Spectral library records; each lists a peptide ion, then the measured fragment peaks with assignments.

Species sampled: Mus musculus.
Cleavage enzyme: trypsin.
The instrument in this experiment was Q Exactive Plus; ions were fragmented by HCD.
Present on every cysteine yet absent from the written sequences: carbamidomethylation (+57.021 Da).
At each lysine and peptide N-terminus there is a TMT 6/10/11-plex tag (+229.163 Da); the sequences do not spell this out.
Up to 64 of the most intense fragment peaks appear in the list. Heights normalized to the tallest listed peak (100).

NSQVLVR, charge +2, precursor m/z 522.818
110.071 21
112.087 6 (immonium R-NH3)
115.086 4
116.071 8
136.075 8
142.097 5
158.092 15 (y1-NH3)
173.149 7
175.118 73 (y1)
175.156 5
176.159 22
185.164 7
188.159 14
213.159 6
216.097 5
230.169 100 (intact tag)
244.148 4
245.180 9
246.155 5
247.196 4
248.180 28
249.154 4
257.160 7 (y2-NH3)
262.660 5
263.152 5
274.186 5 (y2)
280.154 6
291.663 4
316.217 4 (a1)
330.232 5
333.180 5
344.212 12 (b1)
358.227 15
376.274 7
388.237 5
415.249 6
431.243 6 (b2)
448.270 5
471.313 6
501.294 12
501.629 7
501.963 4
504.331 4
505.350 9
514.307 4 (parent-NH3^2)
531.308 4 (a3)
542.347 4
559.302 39 (b3)
560.273 4
575.370 9
583.094 4
630.376 6 (a4)
658.370 42 (b4)
673.879 5
688.451 4
701.428 6 (y6)
743.457 5 (a5)
771.452 25 (b5)
815.467 5
816.507 4
870.526 6 (b6)
886.503 5
887.506 12
888.500 29
Conf.: very high

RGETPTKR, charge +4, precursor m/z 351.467
110.071 6
112.087 16 (immonium R-NH3)
115.086 6
116.070 14
158.092 10 (y1-NH3)
173.149 6
175.118 100 (y1)
185.091 5
193.639 11 (b1^2)
197.636 5
229.129 13
230.169 96 (intact tag)
247.196 13
248.180 35
257.146 9
272.673 29
276.164 5
286.670 19 (b3^2)
315.181 21
317.215 6 (y3^2)
322.195 8
323.196 42
337.193 53 (b4^2)
340.461 41
340.711 23
344.212 19
346.963 9 (parent-H2O^4)
347.216 6 (parent-H2O^4+i)
356.736 5 (y4-H2O^2)
363.706 6
365.741 51 (y4^2)
372.279 6
376.275 13
386.242 11
391.899 10
392.234 18
394.253 12
396.230 6
400.920 24
401.909 5
404.219 11
404.906 5
409.905 5
410.253 21 (b7^3)
410.908 11
415.578 10
415.913 12
416.243 29
416.586 11
416.767 9
416.915 30
426.265 19 (b2-NH3)
428.260 11
435.922 10
436.253 16
441.239 11
448.249 10
448.748 22
449.754 26
462.612 10
509.295 10 (y7^2)
555.306 28 (b3-NH3)
581.985 19
656.353 5 (b4-NH3)
Conf.: very high

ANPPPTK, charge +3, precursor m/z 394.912
110.071 4
141.131 2
176.159 2
188.159 2
190.121 3
230.169 17 (intact tag)
234.143 5
248.180 3
258.184 3
260.179 13
273.212 4 (a1)
276.194 2
287.690 3 (y3^2)
301.206 16 (b1)
336.217 2 (y4^2)
370.228 2
376.275 16 (y1)
377.233 2
387.254 13 (a2)
414.246 3
415.249 100 (b2)
459.313 2 (y2-H2O)
477.321 10 (y2)
487.306 9
512.302 2 (b3)
556.364 4 (y3-H2O)
574.375 24 (y3)
671.426 4 (y4)
Conf.: very high

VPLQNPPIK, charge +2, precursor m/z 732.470
101.071 5 (immonium Q)
110.071 7
136.075 4
155.081 4
169.133 10
173.149 5
175.118 6
175.156 4
176.159 6
183.149 7 (internal-PL-CO)
188.159 6
197.128 5
211.143 5 (internal-PL)
228.134 3
230.169 100 (intact tag)
243.108 4 (internal-QN)
248.180 10
293.181 3
301.207 2
301.243 44 (a1)
302.116 4
308.195 2 (internal-PPI)
316.218 2
321.691 4
325.185 2
329.237 56 (b1)
339.201 9 (internal-PLQ)
342.235 7 (y4^2)
344.211 6
352.196 3
357.209 4
376.274 21 (y1)
392.728 5
400.274 3
424.254 3
425.249 2
426.290 3 (b2)
430.284 3
453.244 7 (internal-PLQN)
455.232 3
489.359 4 (y2)
513.276 8
526.338 2
528.332 5
539.374 5 (b3)
550.295 2 (internal-PLQNP)
568.317 2
586.410 17 (y3)
639.434 2 (a4)
642.376 6
665.452 3 (y4-H2O)
667.431 7 (b4)
683.462 62 (y4)
713.412 8
781.474 9 (b5)
784.448 6
797.505 8 (y5)
845.460 6
855.485 10
909.457 3
1082.569 4
1135.699 14 (y8)
1146.563 3
1306.805 3
Conf.: very high

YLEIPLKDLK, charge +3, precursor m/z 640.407
120.080 7
136.075 8 (immonium Y)
146.059 4
158.135 3
159.091 28
173.149 7
174.054 4
175.086 9
175.155 4
176.159 7
183.054 4
186.152 4
187.049 4
188.159 8
230.169 100 (intact tag)
243.133 5
248.179 6
256.672 3
270.159 5
270.670 4
279.182 5
298.153 5
315.258 5
339.691 3
343.253 13
365.236 9 (a1)
376.274 46 (y1)
393.231 20 (b1)
457.295 14
489.357 25 (y2)
506.316 9 (b2)
530.348 4
540.333 4
558.342 8
575.370 6
580.327 8
586.391 20 (y6^2)
594.343 6
604.384 10 (y3)
607.363 3 (a3)
635.357 35 (b3)
642.932 6 (y7^2)
658.410 7
665.376 5
674.316 4
678.375 8
683.425 6 (internal-PLKD)
686.399 26
707.955 4
715.932 11 (b8^2)
724.842 6
748.441 14 (b4)
763.999 6 (y9^2)
781.380 4
849.434 4
872.477 3
881.044 8
881.546 16
882.047 21
888.473 4
1014.648 5
1015.648 5
1016.658 7
1171.778 8 (y6)
Conf.: very high

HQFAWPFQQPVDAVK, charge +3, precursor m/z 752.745
101.071 9 (immonium Q)
110.071 4 (immonium H)
120.081 13 (immonium F)
136.075 7
146.092 5
159.091 24 (immonium W)
169.133 18 (internal-PV-CO)
173.149 5
175.119 3
175.156 4
176.159 4
188.159 5
197.128 7 (internal-PV)
217.133 25 (internal-PF-CO)
230.169 68 (intact tag)
239.113 6
240.097 6
245.128 17 (internal-PF)
248.147 5 (b2^2)
248.180 10
257.124 8 (internal-QQ)
262.154 9
276.133 6 (internal-QF)
307.683 6
312.154 11 (internal-PVD)
321.681 9 (b3^2)
339.233 4 (a1)
349.243 11
357.199 11 (b4^2)
367.228 16 (b1)
373.186 21 (internal-PFQ)
376.274 48 (y1)
377.238 18
383.191 8 (internal-PVDA)
390.212 6
428.243 5
429.267 4 (y6^2)
434.259 24
436.241 4
450.238 6 (b5^2)
475.343 19 (y2)
477.301 29
484.291 6 (y7-H2O^2)
495.286 20 (b2)
498.765 18 (b6^2)
501.244 7 (internal-PFQQ)
504.290 4
505.296 100
546.380 36 (y3)
614.360 5 (a3)
640.364 49
642.354 21 (b3)
661.406 29 (y4)
668.358 70
685.397 7 (a4)
713.391 53 (b4)
720.369 4
720.875 15
760.474 8 (y5)
857.526 44 (y6)
871.474 19 (a5)
899.469 36 (b5)
968.561 6 (y7-NH3)
1143.593 5 (b7)
Conf.: very high